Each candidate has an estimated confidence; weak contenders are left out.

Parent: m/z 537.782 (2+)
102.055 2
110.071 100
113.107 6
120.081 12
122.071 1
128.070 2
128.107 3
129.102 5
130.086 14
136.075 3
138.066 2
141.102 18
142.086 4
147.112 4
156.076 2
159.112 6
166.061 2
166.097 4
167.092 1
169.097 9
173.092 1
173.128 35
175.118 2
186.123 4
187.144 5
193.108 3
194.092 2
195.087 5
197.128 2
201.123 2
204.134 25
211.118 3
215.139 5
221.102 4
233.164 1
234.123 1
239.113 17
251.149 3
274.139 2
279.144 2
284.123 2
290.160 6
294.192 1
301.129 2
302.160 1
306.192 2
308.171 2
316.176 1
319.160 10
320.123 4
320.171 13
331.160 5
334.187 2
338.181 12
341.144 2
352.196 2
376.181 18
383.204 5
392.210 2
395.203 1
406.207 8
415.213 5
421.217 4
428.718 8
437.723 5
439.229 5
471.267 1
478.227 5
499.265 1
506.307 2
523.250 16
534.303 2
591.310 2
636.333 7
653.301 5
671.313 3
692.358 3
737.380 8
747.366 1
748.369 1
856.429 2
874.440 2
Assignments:
147.112 → y1 +K
319.160 → y2 +D[Carbamidomethyl]
376.181 → y3 +G
523.250 → y4 +F
636.333 → y5 +L
737.380 → y6 +T
874.440 → y7 +H
437.723 → y7^2
201.123 → b2 +SI
338.181 → b3 +H
439.229 → b4 +T
129.102 → y1-H2O
130.086 → y1-NH3
856.429 → y7-H2O
428.718 → y7-H2O^2
320.171 → b3-H2O
421.217 → b4-H2O
534.303 → b5-H2O
173.128 → a2
187.144 → int. TL-CO
197.128 → int. TL-H2O
211.118 → int. HT-CO
215.139 → int. TL
221.102 → int. HT-H2O
239.113 → int. HT
251.149 → int. IH
334.187 → int. IHT-H2O
352.196 → int. IHT
499.265 → int. HTLF
110.071 → immonium H
120.081 → immonium F
Possible peptides:
1) SIHTLFGD[Carbamidomethyl]K - 0.35
2) SLHTLFGD[Carbamidomethyl]K - 0.35
The I/L forms fit the peaks equally well.

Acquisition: This sample is of Rattus norvegicus origin. Experimental condition: method: nanoLC-MS/MS, data-dependent acquisition, label-free. The proteins had been digested by trypsin.